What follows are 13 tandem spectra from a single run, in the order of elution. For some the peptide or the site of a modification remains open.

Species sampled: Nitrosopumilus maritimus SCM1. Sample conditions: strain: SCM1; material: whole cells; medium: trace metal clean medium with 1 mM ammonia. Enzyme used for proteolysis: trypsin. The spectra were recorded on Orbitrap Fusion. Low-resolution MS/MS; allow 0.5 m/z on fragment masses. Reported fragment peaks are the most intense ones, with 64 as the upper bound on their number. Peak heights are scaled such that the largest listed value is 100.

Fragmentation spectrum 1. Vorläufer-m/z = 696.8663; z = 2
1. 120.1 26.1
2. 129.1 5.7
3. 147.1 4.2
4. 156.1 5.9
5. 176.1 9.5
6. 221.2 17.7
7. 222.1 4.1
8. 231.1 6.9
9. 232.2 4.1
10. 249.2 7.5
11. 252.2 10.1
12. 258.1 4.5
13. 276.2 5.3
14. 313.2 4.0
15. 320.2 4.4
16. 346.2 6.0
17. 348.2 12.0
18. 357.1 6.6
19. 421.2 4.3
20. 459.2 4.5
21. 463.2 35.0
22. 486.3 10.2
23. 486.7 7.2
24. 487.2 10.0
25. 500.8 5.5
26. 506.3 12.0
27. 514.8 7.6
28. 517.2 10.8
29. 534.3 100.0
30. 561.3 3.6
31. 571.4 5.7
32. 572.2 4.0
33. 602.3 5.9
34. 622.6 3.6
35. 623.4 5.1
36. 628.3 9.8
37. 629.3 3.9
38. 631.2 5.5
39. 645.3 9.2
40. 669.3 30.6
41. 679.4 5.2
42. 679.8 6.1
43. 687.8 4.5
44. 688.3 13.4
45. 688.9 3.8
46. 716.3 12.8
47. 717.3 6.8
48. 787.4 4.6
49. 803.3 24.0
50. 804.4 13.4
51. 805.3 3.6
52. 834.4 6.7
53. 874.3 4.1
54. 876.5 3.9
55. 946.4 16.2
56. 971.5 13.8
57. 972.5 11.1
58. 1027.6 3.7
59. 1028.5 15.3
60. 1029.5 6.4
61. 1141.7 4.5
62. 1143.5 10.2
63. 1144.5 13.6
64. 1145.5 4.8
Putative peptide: NHNHTTIVTVEK
Confidence in the match: 0.90
Chemical formula: C59H97N19O20 | Share of listed intensity explained: 12% | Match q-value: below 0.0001 | Taxon: Nitrosopumilus maritimus
Fragment annotation:
348.2: b3-18
486.3: b4-17
252.2: b2
357.1: y3-18
129.1: y1-18
571.4: y10(2+)
276.2: y2
1141.7: y10
687.8: parent-18(2+)
258.1: y2-18
147.1: y1
1027.6: y9

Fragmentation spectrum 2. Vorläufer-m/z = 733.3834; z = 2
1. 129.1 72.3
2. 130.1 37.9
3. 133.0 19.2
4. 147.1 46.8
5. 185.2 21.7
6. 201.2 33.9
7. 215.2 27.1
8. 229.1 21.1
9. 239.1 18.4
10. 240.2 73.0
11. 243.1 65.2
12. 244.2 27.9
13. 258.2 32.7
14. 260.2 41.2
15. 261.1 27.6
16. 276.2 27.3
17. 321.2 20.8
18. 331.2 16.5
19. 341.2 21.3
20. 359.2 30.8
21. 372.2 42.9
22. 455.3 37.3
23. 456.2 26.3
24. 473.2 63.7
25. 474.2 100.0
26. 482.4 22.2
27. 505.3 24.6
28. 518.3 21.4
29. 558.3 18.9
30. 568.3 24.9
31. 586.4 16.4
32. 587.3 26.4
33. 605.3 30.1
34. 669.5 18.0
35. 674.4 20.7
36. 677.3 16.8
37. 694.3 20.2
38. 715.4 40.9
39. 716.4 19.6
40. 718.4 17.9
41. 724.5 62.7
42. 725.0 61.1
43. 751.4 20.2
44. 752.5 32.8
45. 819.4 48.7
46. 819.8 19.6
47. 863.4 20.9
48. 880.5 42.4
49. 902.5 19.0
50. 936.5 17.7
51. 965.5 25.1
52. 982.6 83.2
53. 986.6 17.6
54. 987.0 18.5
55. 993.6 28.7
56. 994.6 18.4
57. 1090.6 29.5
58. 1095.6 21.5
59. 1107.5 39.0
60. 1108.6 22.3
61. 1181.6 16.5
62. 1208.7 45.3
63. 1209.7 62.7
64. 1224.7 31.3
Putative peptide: EKTNLQFSEIEK
Confidence in the match: 0.99
Chemical formula: C64H104N16O23 | Share of listed intensity explained: 43% | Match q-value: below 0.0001 | Taxon: Nitrosopumilus maritimus
Fragment annotation:
240.2: b2-18
129.1: y1-18
473.2: b4
724.5: parent-18(2+)
147.1: y1
1208.7: y10
880.5: y7
1107.5: y9
455.3: b4-18
752.5: y6
258.2: b2
359.2: b3
605.3: y5
1090.6: y9-17
993.6: y8
276.2: y2
587.3: y5-18
568.3: b5-18
1108.6: y9 iso1
518.3: y4
341.2: b3-18
863.4: y7-17
558.3: a5
994.6: y8 iso1
331.2: a3
586.4: b5

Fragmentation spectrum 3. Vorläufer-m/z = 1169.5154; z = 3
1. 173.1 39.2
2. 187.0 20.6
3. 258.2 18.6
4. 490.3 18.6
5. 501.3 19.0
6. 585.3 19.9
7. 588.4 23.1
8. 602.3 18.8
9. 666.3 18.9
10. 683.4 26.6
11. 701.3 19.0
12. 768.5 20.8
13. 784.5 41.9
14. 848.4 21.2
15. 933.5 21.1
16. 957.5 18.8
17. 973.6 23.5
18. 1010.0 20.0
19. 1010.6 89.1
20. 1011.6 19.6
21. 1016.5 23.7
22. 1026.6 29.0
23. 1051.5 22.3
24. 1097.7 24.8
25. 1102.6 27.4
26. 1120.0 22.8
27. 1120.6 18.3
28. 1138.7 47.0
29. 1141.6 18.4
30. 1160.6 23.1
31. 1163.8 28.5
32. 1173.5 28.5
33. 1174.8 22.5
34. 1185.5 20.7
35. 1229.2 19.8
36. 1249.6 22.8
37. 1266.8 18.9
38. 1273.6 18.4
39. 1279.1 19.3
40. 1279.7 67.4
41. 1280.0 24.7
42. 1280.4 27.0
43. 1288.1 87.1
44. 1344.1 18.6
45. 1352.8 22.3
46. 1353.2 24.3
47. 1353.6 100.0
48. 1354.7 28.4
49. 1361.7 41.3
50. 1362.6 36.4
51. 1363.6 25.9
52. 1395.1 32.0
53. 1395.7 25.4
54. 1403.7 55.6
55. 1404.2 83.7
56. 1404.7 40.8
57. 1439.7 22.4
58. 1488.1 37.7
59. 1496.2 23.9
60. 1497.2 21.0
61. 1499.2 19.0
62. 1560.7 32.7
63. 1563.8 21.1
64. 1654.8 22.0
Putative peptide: SIGEENATM[Oxidation]TQNEC[Carbamidomethyl]QFC[Carbamidomethyl]HSQGAPEPVEQAIK
Confidence in the match: 0.90
Chemical formula: C143H224N42O55S3 | Share of listed intensity explained: 41% | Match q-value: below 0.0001 | Taxon: Nitrosopumilus maritimus
Fragment annotation:
1353.6: y13
1010.6: y9
1279.7: y22(2+)
1403.7: y24(2+)
1138.7: y11
784.5: y7
173.1: a2
1560.7: y27(2+)
1163.8: parent-18(3+)
1354.7: y13 iso1
683.4: b7-18
1353.2: y23(2+) or b24-18(2+)
1496.2: y26(2+)
588.4: y5
1160.6: b11-18
1229.2: y21(2+)
1011.6: y9 iso1
701.3: b7
1266.8: y12
602.3: a6
258.2: b3
1344.1: y23-18(2+)

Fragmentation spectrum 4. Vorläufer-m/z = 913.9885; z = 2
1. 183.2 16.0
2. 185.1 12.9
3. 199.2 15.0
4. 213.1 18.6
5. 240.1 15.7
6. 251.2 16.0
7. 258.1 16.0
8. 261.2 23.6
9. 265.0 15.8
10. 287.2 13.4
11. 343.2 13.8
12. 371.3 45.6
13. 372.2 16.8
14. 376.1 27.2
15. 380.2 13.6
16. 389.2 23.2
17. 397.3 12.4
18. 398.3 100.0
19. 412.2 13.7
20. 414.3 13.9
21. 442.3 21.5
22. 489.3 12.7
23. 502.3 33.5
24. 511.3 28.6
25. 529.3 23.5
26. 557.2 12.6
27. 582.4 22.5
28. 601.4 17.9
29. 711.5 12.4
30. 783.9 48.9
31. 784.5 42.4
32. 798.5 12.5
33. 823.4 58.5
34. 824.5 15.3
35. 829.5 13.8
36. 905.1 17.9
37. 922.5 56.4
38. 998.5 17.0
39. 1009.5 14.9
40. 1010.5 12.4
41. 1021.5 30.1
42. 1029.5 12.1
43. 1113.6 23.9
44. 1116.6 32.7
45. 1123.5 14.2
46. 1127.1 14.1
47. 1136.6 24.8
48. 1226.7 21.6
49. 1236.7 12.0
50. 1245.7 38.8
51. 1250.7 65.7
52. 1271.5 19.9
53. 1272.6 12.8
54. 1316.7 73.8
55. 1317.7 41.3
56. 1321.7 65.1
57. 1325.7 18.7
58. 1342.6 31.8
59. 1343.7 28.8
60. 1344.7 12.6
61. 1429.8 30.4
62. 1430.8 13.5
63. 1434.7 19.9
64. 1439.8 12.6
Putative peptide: FLHIAESAEDLVLQNK
Confidence in the match: 0.99
Chemical formula: C82H131N21O26 | Share of listed intensity explained: 46% | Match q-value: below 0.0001 | Taxon: Nitrosopumilus maritimus
Fragment annotation:
398.3: b3
1316.7: y12
783.9: y14(2+) or b14(2+)
371.3: y3-18
1317.7: y12 iso1
1245.7: y11
502.3: y4
1116.6: y10
1429.8: y13
511.3: b4
1113.6: b10
261.2: y2 or b2
389.2: y3
582.4: b5
1226.7: b11
1325.7: b12
601.4: y5
905.1: parent-18(2+)
998.5: b9
829.5: y7
380.2: b3-18
1430.8: y13 iso1
798.5: b7
711.5: b6
1029.5: y9

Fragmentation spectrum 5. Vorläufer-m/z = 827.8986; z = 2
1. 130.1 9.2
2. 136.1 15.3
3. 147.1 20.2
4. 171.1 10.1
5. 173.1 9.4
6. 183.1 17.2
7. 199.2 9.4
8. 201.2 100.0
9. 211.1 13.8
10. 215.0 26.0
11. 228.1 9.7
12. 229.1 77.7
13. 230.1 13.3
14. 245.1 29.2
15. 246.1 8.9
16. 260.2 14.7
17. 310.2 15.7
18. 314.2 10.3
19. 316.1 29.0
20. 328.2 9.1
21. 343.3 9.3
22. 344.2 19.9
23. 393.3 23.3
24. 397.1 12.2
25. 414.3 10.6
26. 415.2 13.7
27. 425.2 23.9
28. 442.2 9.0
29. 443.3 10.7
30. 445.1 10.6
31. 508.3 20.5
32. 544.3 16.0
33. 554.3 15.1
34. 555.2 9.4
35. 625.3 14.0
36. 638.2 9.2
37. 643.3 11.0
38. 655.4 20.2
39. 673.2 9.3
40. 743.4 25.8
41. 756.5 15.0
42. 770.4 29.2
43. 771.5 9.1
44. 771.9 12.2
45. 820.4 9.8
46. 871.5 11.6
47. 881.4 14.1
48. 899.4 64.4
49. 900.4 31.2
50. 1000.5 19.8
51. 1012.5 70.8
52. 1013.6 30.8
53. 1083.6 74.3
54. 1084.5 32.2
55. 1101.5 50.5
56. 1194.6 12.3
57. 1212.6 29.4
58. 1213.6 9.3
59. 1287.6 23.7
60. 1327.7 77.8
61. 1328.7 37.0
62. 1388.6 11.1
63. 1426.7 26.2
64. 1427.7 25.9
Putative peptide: EVVDEAIEDFDFVK
Confidence in the match: 0.99
Chemical formula: C75H111N15O27 | Share of listed intensity explained: 71% | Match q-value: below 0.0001 | Taxon: Nitrosopumilus maritimus
Fragment annotation:
201.2: a2
1327.7: y11
229.1: b2
1083.6: y9
1012.5: y8
899.4: y7
1328.7: y11 iso1
1084.5: y9 iso1
900.4: y7 iso1
1013.6: y8 iso1
1212.6: y10
770.4: y6
1426.7: y12
1427.7: y12 iso1
425.2: b4-18
393.3: y3
508.3: y4
655.4: y5
147.1: y1
1000.5: b9
544.3: a5
310.2: b3-18
554.3: b5-18
756.5: b7
881.4: y7-18
625.3: b6-18
211.1: b2-18
415.2: a4
1194.6: y10-18
643.3: b6
443.3: b4
228.1: y2-18
1213.6: y10 iso1
130.1: y1-17
638.2: y5-17
771.5: y6 iso1
328.2: b3

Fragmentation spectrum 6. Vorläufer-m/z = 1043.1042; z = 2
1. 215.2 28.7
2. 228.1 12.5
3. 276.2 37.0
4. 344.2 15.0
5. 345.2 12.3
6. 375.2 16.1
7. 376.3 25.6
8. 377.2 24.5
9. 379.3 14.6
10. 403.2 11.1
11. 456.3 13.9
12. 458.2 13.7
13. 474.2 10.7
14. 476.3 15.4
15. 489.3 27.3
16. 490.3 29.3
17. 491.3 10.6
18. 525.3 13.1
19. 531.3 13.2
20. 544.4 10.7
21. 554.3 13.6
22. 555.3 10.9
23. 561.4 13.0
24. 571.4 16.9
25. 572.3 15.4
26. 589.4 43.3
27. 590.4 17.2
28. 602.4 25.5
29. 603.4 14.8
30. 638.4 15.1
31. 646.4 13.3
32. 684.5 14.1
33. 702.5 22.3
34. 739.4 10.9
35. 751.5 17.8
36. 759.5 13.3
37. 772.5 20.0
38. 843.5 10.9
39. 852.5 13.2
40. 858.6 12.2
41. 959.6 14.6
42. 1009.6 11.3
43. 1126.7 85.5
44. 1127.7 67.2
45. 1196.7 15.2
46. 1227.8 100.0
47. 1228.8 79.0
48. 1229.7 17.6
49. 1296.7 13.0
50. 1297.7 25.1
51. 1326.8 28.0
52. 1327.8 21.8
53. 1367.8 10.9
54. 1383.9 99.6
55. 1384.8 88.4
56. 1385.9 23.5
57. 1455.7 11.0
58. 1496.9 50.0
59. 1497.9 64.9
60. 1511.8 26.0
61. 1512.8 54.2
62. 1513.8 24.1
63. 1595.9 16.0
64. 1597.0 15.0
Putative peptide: LTFQVIGVTPAADAVLITQK
Confidence in the match: 0.99
Chemical formula: C96H161N23O28 | Share of listed intensity explained: 52% | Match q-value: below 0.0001 | Taxon: Nitrosopumilus maritimus
Fragment annotation:
1227.8: y12
1383.9: y14
1126.7: y11
1228.8: y12 iso1
1496.9: y15
589.4: b5
490.3: b4
215.2: b2
1326.8: y13
489.3: y4
376.3: y3
602.4: y5
702.5: b6
1327.8: y13 iso1
772.5: y7
590.4: b5 iso1
571.4: b5-18
1595.9: y16
344.2: b3-18
959.6: b9
684.5: b6-18 or y6-17
759.5: b7
1296.7: b13-17
561.4: a5
858.6: b8
1367.8: b14-17
491.3: b4 iso1

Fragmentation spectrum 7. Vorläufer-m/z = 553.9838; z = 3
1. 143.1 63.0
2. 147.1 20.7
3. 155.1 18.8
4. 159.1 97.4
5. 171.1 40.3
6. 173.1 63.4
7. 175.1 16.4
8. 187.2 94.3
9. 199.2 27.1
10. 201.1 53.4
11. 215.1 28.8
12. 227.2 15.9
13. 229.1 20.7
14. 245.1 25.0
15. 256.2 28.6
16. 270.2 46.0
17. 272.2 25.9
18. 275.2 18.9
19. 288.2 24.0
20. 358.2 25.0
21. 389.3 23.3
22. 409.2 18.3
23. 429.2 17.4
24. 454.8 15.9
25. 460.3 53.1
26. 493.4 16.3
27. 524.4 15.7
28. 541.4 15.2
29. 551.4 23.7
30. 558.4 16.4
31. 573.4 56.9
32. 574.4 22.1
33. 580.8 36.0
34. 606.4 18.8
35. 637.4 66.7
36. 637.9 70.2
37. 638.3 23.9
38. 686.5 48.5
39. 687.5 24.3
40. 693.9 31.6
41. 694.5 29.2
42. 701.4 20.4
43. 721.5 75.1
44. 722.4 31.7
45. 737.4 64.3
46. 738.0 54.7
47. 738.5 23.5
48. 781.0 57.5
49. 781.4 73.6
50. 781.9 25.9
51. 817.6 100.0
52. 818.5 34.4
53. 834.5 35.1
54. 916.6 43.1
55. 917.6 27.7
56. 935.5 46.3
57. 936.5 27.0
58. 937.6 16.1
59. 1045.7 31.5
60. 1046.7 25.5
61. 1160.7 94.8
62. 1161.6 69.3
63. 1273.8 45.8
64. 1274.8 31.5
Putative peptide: VSSIIDEVMLLANKK
Confidence in the match: 0.99
Chemical formula: C73H130N18O23S | Share of listed intensity explained: 51% | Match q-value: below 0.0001 | Taxon: Nitrosopumilus maritimus
Fragment annotation:
817.6: y7
159.1: a2
1160.7: y10
187.2: b2
781.4: y14(2+)
1161.6: y10 iso1
637.4: y11(2+)
737.4: y13(2+)
573.4: y5
460.3: y4
686.5: y6
1273.8: y11
916.6: y8
580.8: y10(2+)
818.5: y7 iso1
1045.7: y9
1274.8: y11 iso1
256.2: b3-18
917.6: y8 iso1
1046.7: y9 iso1
687.5: y6 iso1
389.3: y3
574.4: y5 iso1
147.1: y1
275.2: y2
409.2: y7(2+)

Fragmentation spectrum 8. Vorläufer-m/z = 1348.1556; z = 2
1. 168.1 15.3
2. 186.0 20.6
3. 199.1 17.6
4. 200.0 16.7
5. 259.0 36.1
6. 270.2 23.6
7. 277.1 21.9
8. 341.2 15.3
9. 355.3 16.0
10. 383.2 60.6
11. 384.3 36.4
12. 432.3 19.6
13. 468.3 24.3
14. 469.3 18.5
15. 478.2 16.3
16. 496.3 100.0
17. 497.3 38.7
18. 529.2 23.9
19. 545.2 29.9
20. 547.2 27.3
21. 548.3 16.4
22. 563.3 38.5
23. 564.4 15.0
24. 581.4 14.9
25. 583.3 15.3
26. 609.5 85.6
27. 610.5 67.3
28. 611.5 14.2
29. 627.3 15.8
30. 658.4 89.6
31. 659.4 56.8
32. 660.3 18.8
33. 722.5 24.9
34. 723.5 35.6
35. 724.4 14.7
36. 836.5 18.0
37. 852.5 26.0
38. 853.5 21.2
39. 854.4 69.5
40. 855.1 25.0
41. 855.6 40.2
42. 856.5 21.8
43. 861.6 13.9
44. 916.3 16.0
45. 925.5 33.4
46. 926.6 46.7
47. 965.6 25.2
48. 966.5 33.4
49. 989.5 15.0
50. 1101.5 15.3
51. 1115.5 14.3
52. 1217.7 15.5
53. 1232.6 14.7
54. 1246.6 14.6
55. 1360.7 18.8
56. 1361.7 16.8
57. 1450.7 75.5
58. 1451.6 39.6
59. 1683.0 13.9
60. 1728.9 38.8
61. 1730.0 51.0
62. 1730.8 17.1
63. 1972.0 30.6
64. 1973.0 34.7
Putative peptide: IINLSSNQFDIPELENSMGDMISK
Confidence in the match: 0.60
Fragment annotation:
1450.7: y13
1451.6: y13 iso1
852.5: b8-18
199.1: a2
478.2: y4
1217.7: a11
341.2: b3
989.5: a9
1115.5: b10-17

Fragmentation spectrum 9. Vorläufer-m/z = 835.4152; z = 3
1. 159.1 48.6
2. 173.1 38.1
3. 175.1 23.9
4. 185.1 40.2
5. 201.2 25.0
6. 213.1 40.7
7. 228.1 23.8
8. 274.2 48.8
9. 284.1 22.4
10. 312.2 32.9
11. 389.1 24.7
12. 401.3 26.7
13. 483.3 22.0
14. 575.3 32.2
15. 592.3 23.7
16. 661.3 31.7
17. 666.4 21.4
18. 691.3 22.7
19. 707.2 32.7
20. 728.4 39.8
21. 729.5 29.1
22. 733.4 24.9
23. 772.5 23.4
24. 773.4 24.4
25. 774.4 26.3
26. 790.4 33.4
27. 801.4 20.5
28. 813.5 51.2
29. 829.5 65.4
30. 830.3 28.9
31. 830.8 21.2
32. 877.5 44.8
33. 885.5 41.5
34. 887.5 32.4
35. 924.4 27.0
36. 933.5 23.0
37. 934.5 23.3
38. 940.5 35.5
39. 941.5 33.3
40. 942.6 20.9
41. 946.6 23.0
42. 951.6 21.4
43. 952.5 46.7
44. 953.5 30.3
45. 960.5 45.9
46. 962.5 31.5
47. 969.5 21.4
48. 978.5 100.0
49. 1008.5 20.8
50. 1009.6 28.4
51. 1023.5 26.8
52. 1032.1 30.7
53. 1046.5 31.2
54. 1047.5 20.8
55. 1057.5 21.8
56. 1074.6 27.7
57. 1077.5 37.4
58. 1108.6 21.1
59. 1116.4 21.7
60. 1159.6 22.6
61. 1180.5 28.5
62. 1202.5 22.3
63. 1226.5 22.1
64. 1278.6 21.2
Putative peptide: NLGHMEILDSGASGAVNFVMGLSGK
Confidence in the match: 0.60
Fragment annotation:
829.5: parent-18(3+)
952.5: y9
953.5: y9 iso1
1023.5: b9
228.1: b2
592.3: y6
934.5: y9-18
691.3: y7

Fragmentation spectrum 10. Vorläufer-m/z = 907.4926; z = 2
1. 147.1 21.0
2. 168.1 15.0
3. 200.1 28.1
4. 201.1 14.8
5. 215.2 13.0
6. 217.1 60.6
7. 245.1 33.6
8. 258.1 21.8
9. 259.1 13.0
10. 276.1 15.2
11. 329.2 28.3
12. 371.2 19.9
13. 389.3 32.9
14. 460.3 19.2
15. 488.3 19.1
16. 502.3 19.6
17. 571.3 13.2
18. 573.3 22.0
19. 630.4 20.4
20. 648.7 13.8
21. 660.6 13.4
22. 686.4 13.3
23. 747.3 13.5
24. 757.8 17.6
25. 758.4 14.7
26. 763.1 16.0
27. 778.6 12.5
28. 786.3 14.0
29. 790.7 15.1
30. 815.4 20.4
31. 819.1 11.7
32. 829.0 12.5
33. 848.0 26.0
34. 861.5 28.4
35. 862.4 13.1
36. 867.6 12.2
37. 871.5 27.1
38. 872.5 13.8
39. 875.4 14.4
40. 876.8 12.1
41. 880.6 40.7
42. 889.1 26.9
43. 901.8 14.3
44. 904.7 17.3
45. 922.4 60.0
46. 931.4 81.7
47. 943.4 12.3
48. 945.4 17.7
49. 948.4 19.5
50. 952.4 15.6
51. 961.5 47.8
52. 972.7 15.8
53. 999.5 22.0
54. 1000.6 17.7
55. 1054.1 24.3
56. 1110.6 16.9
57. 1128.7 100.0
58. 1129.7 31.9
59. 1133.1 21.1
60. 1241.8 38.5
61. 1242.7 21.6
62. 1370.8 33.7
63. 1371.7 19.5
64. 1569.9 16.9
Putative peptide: MIAQEIEQLQQILEK
Confidence in the match: 0.99
Chemical formula: C79H136N20O26S | Share of listed intensity explained: 46% | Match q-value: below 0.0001 | Taxon: Nitrosopumilus maritimus
Fragment annotation:
1128.7: y9
217.1: a2
1241.8: y10
1370.8: y11
245.1: b2
389.3: y3
1129.7: y9 iso1
871.5: y7
573.3: b5
999.5: y8
258.1: y2-18
1242.7: y10 iso1
147.1: y1
630.4: y5
815.4: b7
371.2: y3-18
502.3: y4
1371.7: y11 iso1
1000.6: y8 iso1
1569.9: y13
1110.6: y9-18
276.1: y2
758.4: y6
872.5: y7 iso1
686.4: b6
943.4: b8

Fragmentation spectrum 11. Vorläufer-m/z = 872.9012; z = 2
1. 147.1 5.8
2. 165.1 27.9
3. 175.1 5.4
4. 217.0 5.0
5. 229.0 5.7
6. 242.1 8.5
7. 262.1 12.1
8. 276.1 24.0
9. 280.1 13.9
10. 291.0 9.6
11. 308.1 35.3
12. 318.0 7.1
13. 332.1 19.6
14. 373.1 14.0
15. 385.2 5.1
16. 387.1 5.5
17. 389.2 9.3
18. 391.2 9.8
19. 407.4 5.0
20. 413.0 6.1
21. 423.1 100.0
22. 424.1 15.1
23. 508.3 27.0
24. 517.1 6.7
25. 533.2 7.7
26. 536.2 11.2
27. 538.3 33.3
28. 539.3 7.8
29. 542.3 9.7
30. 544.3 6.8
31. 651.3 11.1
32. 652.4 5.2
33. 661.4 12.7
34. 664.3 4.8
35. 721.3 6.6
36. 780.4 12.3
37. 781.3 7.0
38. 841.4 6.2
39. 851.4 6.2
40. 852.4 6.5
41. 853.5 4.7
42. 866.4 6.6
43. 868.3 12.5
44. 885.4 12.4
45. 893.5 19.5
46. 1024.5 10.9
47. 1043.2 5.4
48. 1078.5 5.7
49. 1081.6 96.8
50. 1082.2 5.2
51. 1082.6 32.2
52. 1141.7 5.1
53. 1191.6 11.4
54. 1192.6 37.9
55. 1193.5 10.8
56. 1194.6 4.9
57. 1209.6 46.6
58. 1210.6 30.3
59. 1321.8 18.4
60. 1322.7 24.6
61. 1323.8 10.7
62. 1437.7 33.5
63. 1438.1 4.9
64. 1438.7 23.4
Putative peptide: FC[Carbamidomethyl]DIQGMLELFEDK
Confidence in the match: 0.99
Chemical formula: C77H117N17O25S2 | Share of listed intensity explained: 66% | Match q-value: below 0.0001 | Taxon: Nitrosopumilus maritimus
Fragment annotation:
423.1: b3
1081.6: y9
1209.6: y10
1192.6: y10-17
308.1: b2
1437.7: y12
538.3: y4
1210.6: y10 iso1
508.3: a4
1322.7: y11
893.5: y7
424.1: b3 iso1
373.1: y3-18
280.1: a2
780.4: y6
262.1: y2
1191.6: y10-18
536.2: b4
651.3: y5
1024.5: y8
1193.5: y10-17 iso1
1323.8: y11 iso1
391.2: y3
539.3: y4 iso1
781.3: y6 iso1
721.3: b6
852.4: b7
147.1: y1
652.4: y5 iso1
664.3: b5

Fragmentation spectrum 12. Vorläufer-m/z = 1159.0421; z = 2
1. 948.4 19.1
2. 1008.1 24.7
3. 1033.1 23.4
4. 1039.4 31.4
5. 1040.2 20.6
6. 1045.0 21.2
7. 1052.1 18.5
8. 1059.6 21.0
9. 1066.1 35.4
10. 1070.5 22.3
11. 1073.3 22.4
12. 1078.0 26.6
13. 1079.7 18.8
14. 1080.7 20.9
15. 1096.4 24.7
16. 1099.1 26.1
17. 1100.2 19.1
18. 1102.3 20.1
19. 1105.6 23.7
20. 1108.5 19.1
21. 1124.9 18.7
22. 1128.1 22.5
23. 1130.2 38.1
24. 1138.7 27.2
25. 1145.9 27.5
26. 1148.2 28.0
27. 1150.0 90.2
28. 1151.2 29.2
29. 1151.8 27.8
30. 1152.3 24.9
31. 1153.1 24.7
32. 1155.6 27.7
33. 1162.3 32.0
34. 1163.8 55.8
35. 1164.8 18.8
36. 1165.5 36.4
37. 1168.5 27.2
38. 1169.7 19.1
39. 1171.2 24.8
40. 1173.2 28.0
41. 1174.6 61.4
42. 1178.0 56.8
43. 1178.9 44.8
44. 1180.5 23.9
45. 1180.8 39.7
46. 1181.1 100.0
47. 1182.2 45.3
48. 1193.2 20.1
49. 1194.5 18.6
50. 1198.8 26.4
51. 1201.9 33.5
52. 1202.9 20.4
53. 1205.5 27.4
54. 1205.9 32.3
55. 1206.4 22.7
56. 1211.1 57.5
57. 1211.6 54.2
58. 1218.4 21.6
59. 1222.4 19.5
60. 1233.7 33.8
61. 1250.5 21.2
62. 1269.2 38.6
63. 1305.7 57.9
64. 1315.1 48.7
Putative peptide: IFAGVDVADETAMNEMFDTLK
Confidence in the match: 0.60
Fragment annotation:
1150.0: parent-18(2+)

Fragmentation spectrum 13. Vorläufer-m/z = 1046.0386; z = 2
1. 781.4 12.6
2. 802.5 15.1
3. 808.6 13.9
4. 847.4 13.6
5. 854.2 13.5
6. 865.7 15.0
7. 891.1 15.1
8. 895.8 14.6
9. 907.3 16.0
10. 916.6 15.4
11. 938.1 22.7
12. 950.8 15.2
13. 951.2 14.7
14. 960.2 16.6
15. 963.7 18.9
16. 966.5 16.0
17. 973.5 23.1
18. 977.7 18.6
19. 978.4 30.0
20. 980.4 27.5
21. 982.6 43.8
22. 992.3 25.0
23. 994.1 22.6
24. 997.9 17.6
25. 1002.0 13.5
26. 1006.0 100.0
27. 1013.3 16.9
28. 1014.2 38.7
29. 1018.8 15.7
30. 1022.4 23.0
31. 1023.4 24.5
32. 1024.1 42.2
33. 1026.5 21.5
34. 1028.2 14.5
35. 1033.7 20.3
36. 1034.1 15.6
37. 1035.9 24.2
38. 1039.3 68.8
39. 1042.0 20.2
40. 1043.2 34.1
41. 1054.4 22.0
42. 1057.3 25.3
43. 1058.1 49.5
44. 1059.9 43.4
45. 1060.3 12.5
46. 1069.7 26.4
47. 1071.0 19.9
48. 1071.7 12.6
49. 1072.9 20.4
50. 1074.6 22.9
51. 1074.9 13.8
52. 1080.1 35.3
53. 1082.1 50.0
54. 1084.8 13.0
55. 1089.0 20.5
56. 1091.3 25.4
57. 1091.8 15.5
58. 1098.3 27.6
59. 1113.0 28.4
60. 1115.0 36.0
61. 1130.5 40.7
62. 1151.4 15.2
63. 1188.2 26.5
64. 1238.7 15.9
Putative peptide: LFADSGVEMILESINDIPK
Confidence in the match: 0.60
Fragment annotation: no ion series assigned